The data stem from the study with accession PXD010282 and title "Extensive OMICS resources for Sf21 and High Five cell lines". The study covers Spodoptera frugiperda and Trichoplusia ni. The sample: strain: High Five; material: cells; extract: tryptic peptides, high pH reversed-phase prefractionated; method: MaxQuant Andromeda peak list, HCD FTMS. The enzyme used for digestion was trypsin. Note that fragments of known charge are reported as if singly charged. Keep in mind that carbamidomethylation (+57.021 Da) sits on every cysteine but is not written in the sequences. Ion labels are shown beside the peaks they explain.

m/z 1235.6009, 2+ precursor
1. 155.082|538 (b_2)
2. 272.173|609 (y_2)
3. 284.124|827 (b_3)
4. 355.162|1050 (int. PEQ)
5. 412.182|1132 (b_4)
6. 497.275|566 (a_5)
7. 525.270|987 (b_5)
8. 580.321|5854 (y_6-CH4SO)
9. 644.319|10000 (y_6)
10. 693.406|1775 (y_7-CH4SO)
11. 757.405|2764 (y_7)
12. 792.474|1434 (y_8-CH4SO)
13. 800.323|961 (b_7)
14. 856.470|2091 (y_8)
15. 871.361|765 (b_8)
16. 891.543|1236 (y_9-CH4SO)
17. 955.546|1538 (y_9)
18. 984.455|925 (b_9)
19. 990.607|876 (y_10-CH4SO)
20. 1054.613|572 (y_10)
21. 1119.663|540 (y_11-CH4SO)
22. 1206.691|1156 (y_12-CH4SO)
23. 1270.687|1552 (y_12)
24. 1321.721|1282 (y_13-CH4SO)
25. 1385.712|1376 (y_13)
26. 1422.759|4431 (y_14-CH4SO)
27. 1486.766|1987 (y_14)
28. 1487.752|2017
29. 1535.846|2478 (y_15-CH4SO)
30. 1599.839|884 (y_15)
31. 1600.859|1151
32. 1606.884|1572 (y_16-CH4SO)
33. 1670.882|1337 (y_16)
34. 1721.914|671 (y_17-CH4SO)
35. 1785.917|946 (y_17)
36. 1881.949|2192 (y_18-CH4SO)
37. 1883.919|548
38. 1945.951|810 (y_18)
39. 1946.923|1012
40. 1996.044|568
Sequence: GPEQLCDALTDSEVVVIPAGM(ox)PR (0.99)
PTMs: oxidation on M21
Chemical formula: C104H172N28O37S2
Precursor mass error: -0.3 ppm
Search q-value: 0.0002
Measured neutral mass: 2469.187 Da